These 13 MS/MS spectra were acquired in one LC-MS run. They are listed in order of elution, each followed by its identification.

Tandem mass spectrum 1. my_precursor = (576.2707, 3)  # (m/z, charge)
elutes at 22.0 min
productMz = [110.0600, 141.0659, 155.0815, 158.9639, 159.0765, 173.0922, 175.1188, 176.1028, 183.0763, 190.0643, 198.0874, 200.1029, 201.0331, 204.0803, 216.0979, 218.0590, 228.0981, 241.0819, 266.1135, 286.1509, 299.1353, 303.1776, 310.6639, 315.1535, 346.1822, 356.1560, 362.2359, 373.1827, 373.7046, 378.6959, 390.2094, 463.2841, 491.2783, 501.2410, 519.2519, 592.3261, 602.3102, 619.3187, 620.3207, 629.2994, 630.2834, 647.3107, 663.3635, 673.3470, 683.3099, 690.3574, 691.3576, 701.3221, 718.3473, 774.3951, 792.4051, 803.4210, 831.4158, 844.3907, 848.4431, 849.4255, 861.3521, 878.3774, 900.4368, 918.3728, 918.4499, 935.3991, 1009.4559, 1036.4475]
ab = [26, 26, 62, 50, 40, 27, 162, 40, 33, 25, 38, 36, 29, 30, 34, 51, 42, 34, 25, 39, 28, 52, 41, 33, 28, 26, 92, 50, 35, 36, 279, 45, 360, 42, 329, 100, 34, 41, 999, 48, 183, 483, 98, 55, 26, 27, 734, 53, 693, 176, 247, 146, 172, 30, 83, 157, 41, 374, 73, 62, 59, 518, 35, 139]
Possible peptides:
- [+304.2071]-GEEATGC[+57.0215]AQESQR	0.99
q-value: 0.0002
Protein match: CaM kinase-like vesicle-associated protein (Camkv, Q63092)
Organism: Rattus norvegicus
Measured neutral mass: 1725.790 Da
Annotation:
141.0659,internal-TG-H2O
155.0815,internal-AT-H2O
159.0765,internal-TG
173.0922,internal-AT
175.1188,y1
190.0643,internal-GC[+57.0215]-CO
198.0874,internal-SQ-H2O
200.1029,internal-AQ
216.0979,internal-SQ
218.0590,internal-GC[+57.0215]
286.1509,y2-NH3
303.1776,y2
315.1535,y5-H2O++
362.2359,b1
373.1827,y3-NH3
390.2094,y3
463.2841,a2
491.2783,b2
501.2410,y4-H2O
519.2519,y4
592.3261,a3
602.3102,b3-H2O
620.3207,b3
629.2994,y5-H2O
630.2834,y5-NH3
647.3107,y5
663.3635,a4
673.3470,b4-H2O
691.3576,b4
701.3221,y6-NH3
718.3473,y6
774.3951,b5-H2O
792.4051,b5
831.4158,b6-H2O
849.4255,b6
861.3521,y7-NH3
878.3774,y7
918.3728,y8-NH3
935.3991,y8
1009.4559,b7
1036.4475,y9

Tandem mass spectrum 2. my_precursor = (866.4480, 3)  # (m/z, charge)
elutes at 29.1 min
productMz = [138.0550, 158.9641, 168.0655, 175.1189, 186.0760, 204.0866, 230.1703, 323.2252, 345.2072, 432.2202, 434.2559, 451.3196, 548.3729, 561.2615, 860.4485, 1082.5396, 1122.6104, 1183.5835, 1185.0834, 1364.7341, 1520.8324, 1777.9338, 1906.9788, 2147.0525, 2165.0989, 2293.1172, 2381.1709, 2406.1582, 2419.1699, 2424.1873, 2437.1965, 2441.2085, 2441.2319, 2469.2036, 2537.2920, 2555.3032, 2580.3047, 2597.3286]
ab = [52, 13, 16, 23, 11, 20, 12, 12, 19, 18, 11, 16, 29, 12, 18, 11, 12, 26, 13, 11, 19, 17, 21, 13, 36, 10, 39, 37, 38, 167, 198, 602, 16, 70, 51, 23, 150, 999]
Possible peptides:
- [+304.2071]-EQEEQERLEK[+304.2071]EEQER	0.90
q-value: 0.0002
Protein match: MAP7 domain-containing protein 2 (Map7d2, D4A4L4)
Organism: Rattus norvegicus
Measured neutral mass: 2596.322 Da
Annotation:
175.1189,y1
432.2202,y3
434.2559,b1
561.2615,y4
860.4485,precursor-H2O+++
1082.5396,y14++
1122.6104,y6
1364.7341,y8
1520.8324,y9
1777.9338,y11
1906.9788,y12
2147.0525,y14-NH3
2597.3286,precursor

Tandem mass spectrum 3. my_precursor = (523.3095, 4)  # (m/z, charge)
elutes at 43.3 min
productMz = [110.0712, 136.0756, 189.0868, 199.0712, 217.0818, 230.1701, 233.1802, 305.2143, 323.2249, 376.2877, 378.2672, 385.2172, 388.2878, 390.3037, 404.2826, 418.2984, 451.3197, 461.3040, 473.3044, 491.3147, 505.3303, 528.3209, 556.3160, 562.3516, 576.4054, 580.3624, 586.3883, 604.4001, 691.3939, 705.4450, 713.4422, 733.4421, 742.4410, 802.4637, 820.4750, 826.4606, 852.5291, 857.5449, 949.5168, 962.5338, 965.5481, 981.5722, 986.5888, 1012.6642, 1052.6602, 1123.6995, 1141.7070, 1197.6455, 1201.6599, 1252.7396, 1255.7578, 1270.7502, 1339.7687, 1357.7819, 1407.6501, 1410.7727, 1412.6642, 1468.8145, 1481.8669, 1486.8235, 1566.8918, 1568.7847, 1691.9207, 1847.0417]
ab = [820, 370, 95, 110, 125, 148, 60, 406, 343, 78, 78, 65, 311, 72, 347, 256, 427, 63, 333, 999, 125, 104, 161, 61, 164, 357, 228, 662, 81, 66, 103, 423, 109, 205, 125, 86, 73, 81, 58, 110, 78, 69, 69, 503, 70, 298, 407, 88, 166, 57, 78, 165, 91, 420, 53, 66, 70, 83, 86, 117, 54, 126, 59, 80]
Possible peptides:
- [+304.2071]-VSIESEEK[+304.2071]EK[+304.2071]	0.99
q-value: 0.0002
Protein match: Arginyl-tRNA--protein transferase 1 (Ate1, A0A8I6AL43)
Organism: Rattus norvegicus
Measured neutral mass: 2089.209 Da
Annotation:
189.0868,internal-ES-CO
199.0712,internal-ES-H2O
217.0818,internal-ES
305.2143,intact tag
376.2877,a1
404.2826,b1
451.3197,y1
473.3044,b2-H2O
491.3147,b2
562.3516,y2-H2O
576.4054,a3
580.3624,y2
586.3883,b3-H2O
604.4001,b3
691.3939,internal-EEK[+304.2071]
705.4450,a4
733.4421,b4
802.4637,b5-H2O
820.4750,b5
949.5168,b6
1012.6642,y3
1123.6995,y4-H2O
1141.7070,y4
1252.7396,y5-H2O
1270.7502,y5
1339.7687,y6-H2O
1357.7819,y6
1468.8145,y7-H2O
1486.8235,y7

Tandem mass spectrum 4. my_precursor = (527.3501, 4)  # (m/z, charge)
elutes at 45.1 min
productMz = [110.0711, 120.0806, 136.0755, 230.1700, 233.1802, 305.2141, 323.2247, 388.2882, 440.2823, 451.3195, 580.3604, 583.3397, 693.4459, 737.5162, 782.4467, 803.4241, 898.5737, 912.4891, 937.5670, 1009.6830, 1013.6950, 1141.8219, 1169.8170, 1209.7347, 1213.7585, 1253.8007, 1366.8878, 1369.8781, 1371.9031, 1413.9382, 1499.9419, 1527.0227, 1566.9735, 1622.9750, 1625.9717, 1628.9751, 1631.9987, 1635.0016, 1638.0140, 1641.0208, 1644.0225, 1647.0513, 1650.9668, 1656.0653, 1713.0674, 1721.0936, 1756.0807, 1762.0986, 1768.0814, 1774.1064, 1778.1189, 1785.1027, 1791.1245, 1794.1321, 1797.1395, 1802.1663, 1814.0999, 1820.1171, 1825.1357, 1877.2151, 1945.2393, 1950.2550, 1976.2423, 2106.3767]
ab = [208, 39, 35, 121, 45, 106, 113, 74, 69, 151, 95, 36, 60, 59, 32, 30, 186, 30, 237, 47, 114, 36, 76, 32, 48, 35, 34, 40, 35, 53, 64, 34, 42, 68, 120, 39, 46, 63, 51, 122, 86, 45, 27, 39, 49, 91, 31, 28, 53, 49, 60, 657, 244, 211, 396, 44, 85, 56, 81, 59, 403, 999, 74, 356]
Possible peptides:
- [+304.2071]-K[+304.2071]K[+304.2071]PFIEK[+304.2071]	0.90
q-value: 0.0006
Protein match: Protein LTV1 homolog (Ltv1, Q68FR7)
Organism: Rattus norvegicus
Measured neutral mass: 2105.371 Da
Annotation:
120.0806,imm. F
305.2141,intact tag
451.3195,y1
580.3604,y2
693.4459,y3
737.5162,b1
937.5670,y5
1141.8219,a2
1169.8170,b2
1369.8781,y6
1413.9382,b4
1527.0227,b5
1656.0653,b6
2106.3767,precursor

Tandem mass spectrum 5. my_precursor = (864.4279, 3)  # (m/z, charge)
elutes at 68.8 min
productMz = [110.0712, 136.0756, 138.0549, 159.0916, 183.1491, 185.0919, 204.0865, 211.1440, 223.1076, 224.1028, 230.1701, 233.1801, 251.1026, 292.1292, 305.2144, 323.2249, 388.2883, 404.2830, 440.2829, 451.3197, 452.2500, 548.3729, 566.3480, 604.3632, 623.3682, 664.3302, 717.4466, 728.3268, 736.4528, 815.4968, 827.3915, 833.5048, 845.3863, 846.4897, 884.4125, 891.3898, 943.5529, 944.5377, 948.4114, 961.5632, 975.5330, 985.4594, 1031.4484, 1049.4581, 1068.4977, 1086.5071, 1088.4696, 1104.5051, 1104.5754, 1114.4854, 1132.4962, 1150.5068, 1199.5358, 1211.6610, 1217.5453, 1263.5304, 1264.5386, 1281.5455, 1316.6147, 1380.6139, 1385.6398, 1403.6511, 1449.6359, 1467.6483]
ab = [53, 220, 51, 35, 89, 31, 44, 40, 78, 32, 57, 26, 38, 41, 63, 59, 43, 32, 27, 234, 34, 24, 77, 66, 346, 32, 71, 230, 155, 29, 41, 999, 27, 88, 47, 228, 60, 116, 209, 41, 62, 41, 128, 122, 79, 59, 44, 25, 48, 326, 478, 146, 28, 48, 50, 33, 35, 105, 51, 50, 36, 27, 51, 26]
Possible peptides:
- [+304.2071]-M[+15.9949]M[+15.9949]EYGTTMVSYQPLGDK[+304.2071]	0.99
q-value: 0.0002
Protein match: Glutamate decarboxylase 2 (Gad2, Q05683)
Organism: Rattus norvegicus
Measured neutral mass: 2590.262 Da
Annotation:
136.0756,imm. Y
183.1491,internal-PL-CO
211.1440,internal-PL
223.1076,internal-SY-CO
251.1026,internal-SY
292.1292,internal-YQ
305.2144,intact tag
451.3197,y1
452.2500,b1
566.3480,y2
623.3682,y3
664.3302,b3-CH4SO
728.3268,b3
736.4528,y4
815.4968,y5-H2O
827.3915,b4-CH4SO
833.5048,y5
884.4125,b5-CH4SO
891.3898,b4
943.5529,y6-H2O
944.5377,y6-NH3
948.4114,b5
961.5632,y6
985.4594,b6-CH4SO
1031.4484,b6-H2O
1049.4581,b6
1086.5071,b7-CH4SO
1132.4962,b7-H2O
1150.5068,b7
1211.6610,y8
1217.5453,b8-CH4SO
1263.5304,b8-H2O
1264.5386,b8-H2O isotope
1281.5455,b8
1316.6147,b9-CH4SO
1380.6139,b9
1403.6511,b10-CH4SO
1449.6359,b10-H2O
1467.6483,b10

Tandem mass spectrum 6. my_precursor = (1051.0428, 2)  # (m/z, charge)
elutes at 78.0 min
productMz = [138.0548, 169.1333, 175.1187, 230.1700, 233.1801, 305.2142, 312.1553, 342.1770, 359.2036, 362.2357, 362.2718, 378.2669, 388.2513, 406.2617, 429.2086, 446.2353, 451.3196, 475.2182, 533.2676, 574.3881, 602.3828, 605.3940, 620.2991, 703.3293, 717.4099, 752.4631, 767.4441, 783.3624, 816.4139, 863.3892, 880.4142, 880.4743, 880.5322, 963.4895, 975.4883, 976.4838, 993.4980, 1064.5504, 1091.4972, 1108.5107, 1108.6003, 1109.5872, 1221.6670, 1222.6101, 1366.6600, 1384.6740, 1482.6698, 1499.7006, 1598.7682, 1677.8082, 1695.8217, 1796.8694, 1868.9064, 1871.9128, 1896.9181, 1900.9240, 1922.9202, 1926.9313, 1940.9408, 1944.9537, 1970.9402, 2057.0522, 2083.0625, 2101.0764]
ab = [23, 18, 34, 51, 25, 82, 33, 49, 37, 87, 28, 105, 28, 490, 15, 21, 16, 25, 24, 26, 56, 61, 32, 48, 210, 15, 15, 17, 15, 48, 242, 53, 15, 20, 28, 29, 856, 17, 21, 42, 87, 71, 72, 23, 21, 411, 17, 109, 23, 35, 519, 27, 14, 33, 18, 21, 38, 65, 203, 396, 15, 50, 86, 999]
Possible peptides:
- [+304.2071]-TPVDYIDLPYSSSPSR	0.99
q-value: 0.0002
Measured neutral mass: 2100.071 Da
Annotation:
175.1187,y1
305.2142,intact tag
312.1553,internal-PVD
342.1770,y3-NH3
359.2036,y3
378.2669,a1
406.2617,b1
429.2086,y4-NH3
446.2353,y4
475.2182,internal-PVDY
533.2676,y5
574.3881,a3
602.3828,b3
620.2991,y6
703.3293,internal-PVDYID
717.4099,b4
783.3624,y7
863.3892,y8-NH3
880.4142,y8
880.4743,b5
975.4883,y9-H2O
976.4838,y9-H2O isotope
993.4980,y9
1091.4972,y10-NH3
1221.6670,b8
1366.6600,y12-H2O
1384.6740,y12
1482.6698,y13-NH3
1499.7006,y13
1598.7682,y14
1677.8082,y15-H2O
1695.8217,y15
2101.0764,precursor

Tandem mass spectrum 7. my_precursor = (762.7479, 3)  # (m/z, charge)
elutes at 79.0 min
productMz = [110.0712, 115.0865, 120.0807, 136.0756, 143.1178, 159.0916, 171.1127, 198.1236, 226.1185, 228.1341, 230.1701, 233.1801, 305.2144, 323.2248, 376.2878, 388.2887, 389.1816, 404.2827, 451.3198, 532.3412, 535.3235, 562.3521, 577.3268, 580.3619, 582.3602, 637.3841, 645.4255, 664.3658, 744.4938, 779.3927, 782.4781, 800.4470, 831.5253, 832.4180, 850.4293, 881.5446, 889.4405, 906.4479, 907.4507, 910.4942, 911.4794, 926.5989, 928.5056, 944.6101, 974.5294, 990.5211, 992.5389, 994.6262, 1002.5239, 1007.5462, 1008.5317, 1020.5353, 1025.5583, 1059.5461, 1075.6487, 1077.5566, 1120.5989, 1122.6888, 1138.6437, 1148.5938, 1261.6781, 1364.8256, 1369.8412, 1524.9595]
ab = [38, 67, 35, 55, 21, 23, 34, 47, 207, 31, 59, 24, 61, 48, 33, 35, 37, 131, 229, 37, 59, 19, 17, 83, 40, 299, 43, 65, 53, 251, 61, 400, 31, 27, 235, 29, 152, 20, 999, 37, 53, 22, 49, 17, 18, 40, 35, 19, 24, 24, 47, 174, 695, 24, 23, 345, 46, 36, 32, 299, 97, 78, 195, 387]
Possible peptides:
- [+304.2071]-VMEDAGLGALPQYGEK[+304.2071]	0.99
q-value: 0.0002
Measured neutral mass: 2285.222 Da
Annotation:
136.0756,imm. Y
143.1178,internal-GL-CO
171.1127,internal-GL
198.1236,internal-PQ-CO
226.1185,internal-PQ
228.1341,internal-GLG
305.2144,intact tag
376.2878,a1
389.1816,internal-PQY
404.2827,b1
451.3198,y1
535.3235,b2
562.3521,y2-H2O
580.3619,y2
637.3841,y3
664.3658,b3
779.3927,b4
800.4470,y4
832.4180,b5-H2O
850.4293,b5
889.4405,b6-H2O
907.4507,b6
910.4942,y5-H2O
911.4794,y5-NH3
928.5056,y5
992.5389,a7
1002.5239,b7-H2O
1007.5462,y6-H2O
1008.5317,y6-NH3
1020.5353,b7
1025.5583,y6
1059.5461,b8-H2O
1077.5566,b8
1120.5989,a9
1138.6437,y7
1148.5938,b9
1261.6781,b10

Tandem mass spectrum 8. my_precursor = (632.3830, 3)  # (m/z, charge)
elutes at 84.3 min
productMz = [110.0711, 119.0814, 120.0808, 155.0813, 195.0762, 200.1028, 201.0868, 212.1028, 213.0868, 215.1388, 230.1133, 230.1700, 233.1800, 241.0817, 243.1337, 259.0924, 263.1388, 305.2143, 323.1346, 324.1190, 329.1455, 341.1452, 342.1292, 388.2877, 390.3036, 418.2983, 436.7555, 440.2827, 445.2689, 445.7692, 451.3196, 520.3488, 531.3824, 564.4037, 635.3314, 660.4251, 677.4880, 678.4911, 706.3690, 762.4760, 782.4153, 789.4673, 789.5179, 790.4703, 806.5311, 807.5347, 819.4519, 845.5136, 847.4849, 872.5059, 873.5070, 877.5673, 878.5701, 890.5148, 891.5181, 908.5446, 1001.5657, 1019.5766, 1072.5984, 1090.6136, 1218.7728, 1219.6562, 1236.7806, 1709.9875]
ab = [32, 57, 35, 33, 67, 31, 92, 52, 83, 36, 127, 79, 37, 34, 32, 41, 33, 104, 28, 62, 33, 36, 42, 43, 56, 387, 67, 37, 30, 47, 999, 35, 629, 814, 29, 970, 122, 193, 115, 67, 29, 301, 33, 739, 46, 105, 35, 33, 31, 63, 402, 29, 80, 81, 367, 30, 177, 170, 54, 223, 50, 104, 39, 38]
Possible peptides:
- [+304.2071]-LLEETQAELLK[+304.2071]	0.99
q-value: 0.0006
Protein match: SRC kinase signaling inhibitor 1 (Srcin1, Q9QXY2)
Organism: Rattus norvegicus
Measured neutral mass: 1894.127 Da
Annotation:
200.1028,internal-QA
201.0868,internal-AE
212.1028,internal-TQ-H2O
215.1388,internal-LE-CO
230.1133,internal-TQ
241.0817,internal-EE-H2O
243.1337,internal-LE
259.0924,internal-EE
305.2143,intact tag
329.1455,internal-QAE
390.3036,a1
418.2983,b1
451.3196,y1
531.3824,b2
564.4037,y2
660.4251,b3
677.4880,y3
789.4673,b4
806.5311,y4
872.5059,b5-H2O
877.5673,y5
890.5148,b5

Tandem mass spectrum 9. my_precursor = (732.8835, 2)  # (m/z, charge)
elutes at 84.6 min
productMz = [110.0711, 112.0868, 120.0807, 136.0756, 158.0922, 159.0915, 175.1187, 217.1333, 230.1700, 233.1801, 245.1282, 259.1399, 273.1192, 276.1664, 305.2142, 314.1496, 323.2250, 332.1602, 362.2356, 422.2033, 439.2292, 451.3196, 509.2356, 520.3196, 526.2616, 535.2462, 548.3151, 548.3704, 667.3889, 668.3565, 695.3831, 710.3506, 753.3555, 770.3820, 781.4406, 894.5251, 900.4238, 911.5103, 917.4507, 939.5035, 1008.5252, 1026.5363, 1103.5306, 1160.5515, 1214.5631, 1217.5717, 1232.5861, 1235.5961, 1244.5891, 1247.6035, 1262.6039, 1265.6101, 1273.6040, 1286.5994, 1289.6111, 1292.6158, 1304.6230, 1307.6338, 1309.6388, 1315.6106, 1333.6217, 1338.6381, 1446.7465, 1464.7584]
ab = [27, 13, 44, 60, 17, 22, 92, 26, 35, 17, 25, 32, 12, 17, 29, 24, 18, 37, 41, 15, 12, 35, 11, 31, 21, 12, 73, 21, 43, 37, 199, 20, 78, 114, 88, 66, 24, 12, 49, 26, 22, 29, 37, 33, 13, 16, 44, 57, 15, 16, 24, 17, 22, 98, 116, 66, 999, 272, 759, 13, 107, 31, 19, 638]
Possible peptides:
- [+304.2071]-GWFPFSYTR	0.99
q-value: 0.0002
Protein match: BAR/IMD domain-containing adapter protein 2 (Baiap2, Q6GMN2)
Organism: Rattus norvegicus
Measured neutral mass: 1463.752 Da
Annotation:
112.0868,imm. R-NH3
120.0807,imm. F
136.0756,imm. Y
158.0922,y1-NH3
159.0915,imm. W
175.1187,y1
259.1399,y2-NH3
276.1664,y2
305.2142,intact tag
314.1496,internal-PFS-H2O
332.1602,internal-PFS
362.2356,b1
422.2033,y3-NH3
439.2292,y3
509.2356,y4-NH3
520.3196,a2
526.2616,y4
548.3151,b2
667.3889,a3
695.3831,b3
753.3555,y6-NH3
770.3820,y6
900.4238,y7-NH3
911.5103,a5
917.4507,y7
939.5035,b5
1008.5252,b6-H2O
1026.5363,b6
1103.5306,y8
1464.7584,precursor

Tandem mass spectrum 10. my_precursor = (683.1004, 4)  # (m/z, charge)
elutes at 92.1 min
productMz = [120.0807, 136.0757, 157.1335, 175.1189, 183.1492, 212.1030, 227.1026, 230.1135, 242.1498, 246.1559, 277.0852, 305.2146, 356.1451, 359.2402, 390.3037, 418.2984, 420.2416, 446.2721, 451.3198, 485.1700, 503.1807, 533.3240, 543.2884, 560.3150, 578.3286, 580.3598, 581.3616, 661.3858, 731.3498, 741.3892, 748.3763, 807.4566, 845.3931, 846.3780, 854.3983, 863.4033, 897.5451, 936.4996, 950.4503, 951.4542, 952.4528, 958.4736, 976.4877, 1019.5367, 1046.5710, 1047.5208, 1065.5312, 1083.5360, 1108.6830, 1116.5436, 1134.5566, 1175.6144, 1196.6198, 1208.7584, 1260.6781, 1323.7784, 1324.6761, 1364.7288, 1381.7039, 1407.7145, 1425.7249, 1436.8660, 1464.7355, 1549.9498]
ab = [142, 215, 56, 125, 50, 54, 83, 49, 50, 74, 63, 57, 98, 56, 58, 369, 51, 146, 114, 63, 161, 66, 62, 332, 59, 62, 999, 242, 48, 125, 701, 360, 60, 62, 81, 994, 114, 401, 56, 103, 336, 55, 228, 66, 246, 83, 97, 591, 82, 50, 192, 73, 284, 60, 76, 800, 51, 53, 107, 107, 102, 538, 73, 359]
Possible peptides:
- [+304.2071]-IYPEEM[+15.9949]IQTGISAIDGMNSIAR	0.99
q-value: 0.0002
Protein match: V-type proton ATPase subunit B, brain isoform (Atp6v1b2, P62815)
Organism: Rattus norvegicus
Measured neutral mass: 2728.372 Da
Annotation:
136.0757,imm. Y
175.1189,y1
212.1030,internal-QT-H2O
227.1026,internal-PE
230.1135,internal-QT
242.1498,internal-IQ
246.1559,y2
277.0852,internal-EM[+15.9949]
305.2146,intact tag
356.1451,internal-PEE
359.2402,y3
390.3037,a1
418.2984,b1
446.2721,y4
503.1807,internal-PEEM[+15.9949]
543.2884,y5-NH3
560.3150,y5
581.3616,b2
731.3498,y7-NH3
748.3763,y7
807.4566,b4
845.3931,y8-H2O
846.3780,y8-NH3
863.4033,y8
936.4996,b5
958.4736,y9-H2O
976.4877,y9
1019.5367,b6-CH4SO
1047.5208,y10
1065.5312,b6-H2O
1083.5360,b6
1116.5436,y11-H2O
1134.5566,y11
1196.6198,b7
1260.6781,b8-CH4SO
1324.6761,b8
1407.7145,b9-H2O
1425.7249,b9
1464.7355,b10-H2O

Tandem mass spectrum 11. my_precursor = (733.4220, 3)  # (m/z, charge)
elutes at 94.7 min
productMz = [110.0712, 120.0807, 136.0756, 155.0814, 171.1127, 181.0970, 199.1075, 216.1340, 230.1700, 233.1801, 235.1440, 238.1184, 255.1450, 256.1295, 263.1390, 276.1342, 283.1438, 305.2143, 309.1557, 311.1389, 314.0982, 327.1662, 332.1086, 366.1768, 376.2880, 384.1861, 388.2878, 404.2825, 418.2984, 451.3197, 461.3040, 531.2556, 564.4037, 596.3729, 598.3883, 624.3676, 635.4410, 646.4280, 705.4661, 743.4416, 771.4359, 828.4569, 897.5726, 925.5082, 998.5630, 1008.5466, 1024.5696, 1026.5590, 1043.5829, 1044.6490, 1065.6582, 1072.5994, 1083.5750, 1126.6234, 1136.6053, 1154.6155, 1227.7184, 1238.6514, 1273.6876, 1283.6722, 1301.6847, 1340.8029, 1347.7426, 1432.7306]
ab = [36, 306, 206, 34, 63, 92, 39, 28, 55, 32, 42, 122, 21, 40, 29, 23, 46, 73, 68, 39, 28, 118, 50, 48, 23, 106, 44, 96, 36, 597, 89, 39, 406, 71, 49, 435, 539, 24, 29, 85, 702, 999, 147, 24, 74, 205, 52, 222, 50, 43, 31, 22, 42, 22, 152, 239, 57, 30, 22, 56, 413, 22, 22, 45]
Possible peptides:
- [+304.2071]-VGYFGPTQFYVALK[+304.2071]	0.99
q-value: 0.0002
Protein match: Similar to RalBP1 associated Eps domain containing protein 2 (RalBP1-interacting protein 2) (Predicted) (Reps2, A6K2P2)
Organism: Rattus norvegicus
Measured neutral mass: 2197.244 Da
Annotation:
120.0807,imm. F
136.0756,imm. Y
155.0814,internal-GP
171.1127,internal-VA
181.0970,internal-PT-H2O
199.1075,internal-PT
235.1440,internal-YV-CO
238.1184,internal-GPT-H2O
256.1295,internal-GPT
263.1390,internal-YV
276.1342,internal-QF
283.1438,internal-YF-CO
305.2143,intact tag
309.1557,internal-PTQ-H2O
311.1389,internal-YF
327.1662,internal-PTQ
376.2880,a1
384.1861,internal-GPTQ
404.2825,b1
451.3197,y1
461.3040,b2
564.4037,y2
596.3729,a3
624.3676,b3
635.4410,y3
743.4416,a4
771.4359,b4
828.4569,b5
897.5726,y5
925.5082,b6
998.5630,a7
1008.5466,b7-H2O
1026.5590,b7
1044.6490,y6
1126.6234,a8
1136.6053,b8-H2O
1154.6155,b8
1273.6876,a9
1283.6722,b9-H2O
1301.6847,b9

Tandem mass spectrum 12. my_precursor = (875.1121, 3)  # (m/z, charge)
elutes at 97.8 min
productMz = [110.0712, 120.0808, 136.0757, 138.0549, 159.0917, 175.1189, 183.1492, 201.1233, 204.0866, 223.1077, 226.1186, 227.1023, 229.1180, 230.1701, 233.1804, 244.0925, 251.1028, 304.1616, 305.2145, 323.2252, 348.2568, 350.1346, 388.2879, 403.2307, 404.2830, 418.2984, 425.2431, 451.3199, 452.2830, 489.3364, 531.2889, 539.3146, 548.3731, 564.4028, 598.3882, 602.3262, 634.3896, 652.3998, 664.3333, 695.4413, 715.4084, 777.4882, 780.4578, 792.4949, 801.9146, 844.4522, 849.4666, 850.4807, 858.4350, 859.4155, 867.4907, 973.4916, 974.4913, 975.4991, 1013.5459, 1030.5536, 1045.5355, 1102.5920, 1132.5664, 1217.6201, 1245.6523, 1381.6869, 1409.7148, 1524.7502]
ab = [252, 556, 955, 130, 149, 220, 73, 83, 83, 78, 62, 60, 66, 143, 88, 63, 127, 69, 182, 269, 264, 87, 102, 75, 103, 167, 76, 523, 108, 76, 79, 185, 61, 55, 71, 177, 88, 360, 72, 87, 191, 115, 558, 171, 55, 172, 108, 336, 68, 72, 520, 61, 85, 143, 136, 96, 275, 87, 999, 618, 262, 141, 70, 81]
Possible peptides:
- [+304.2071]-FSLQSYADYISAEELAQVER	0.99
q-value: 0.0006
Protein match: E3 ubiquitin-protein ligase RNF123 (Rnf123, D3ZXK7)
Organism: Rattus norvegicus
Measured neutral mass: 2622.314 Da
Annotation:
120.0808,imm. F
136.0757,imm. Y
175.1189,y1
304.1616,y2
305.2145,intact tag
350.1346,internal-YAD
403.2307,y3
452.2830,b1
531.2889,y4
539.3146,b2
602.3262,y5
634.3896,b3-H2O
652.3998,b3
715.4084,y6
780.4578,b4
844.4522,y7
867.4907,b5
973.4916,y8
1030.5536,b6

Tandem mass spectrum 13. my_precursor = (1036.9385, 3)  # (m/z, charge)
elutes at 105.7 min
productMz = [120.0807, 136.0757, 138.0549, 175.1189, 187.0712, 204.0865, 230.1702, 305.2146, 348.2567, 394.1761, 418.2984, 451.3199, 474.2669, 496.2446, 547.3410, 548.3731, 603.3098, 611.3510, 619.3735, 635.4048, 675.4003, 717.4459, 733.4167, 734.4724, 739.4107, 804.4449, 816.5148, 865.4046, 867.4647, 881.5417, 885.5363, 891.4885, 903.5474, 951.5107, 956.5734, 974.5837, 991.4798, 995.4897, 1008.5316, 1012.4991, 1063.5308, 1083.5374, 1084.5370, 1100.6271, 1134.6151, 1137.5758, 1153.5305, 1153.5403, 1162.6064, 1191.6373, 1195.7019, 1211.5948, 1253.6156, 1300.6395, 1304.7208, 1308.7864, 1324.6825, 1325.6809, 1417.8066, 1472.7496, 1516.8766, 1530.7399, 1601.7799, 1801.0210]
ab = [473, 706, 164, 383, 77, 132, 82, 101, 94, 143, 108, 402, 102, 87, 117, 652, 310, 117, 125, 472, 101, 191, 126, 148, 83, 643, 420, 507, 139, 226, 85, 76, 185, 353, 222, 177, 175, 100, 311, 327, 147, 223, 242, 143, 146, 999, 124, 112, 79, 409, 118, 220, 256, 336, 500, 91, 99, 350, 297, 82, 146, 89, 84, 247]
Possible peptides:
- [+304.2071]-EIGLVSAC[+57.0215]GIIVGNIIGSGIFVSPK[+304.2071]	0.98
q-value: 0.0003
Protein match: Large neutral amino acids transporter small subunit 2 (Slc7a8, Q9WVR6)
Organism: Rattus norvegicus
Measured neutral mass: 3107.794 Da
Annotation:
120.0807,imm. F
305.2146,intact tag
451.3199,y1
547.3410,b2
548.3731,y2
635.4048,y3
717.4459,b4
734.4724,y4
816.5148,b5
881.5417,y5
885.5363,b6-H2O
903.5474,b6
956.5734,b7-H2O
974.5837,b7
1134.6151,b8
1191.6373,b9
1195.7019,y9
1304.7208,b10
1308.7864,y10
1417.8066,b11
1516.8766,b12
1801.0210,b15

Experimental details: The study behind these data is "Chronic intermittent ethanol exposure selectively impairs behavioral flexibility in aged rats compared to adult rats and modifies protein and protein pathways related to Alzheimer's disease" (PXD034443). The sample was sourced from Rattus norvegicus. Young adult (8 weeks) and aged (70 weeks) rats received ethanol or water by gavage every other day ten times, then were tested for spatial memory and behavioral flexibility. Hippocampal proteomes and phosphoproteomes were compared between ethanol- and water-treated rats within each age group using TMTpro multiplexing, with one plex per age group fractionated into many runs. Sample details: material: hippocampus; time: young adult (8 weeks old at start); tmt mix: ethanol gavage and water gavage rats; fraction: 24. Peptides were generated by digestion with trypsin. The mass spectrometer was Q Exactive HF.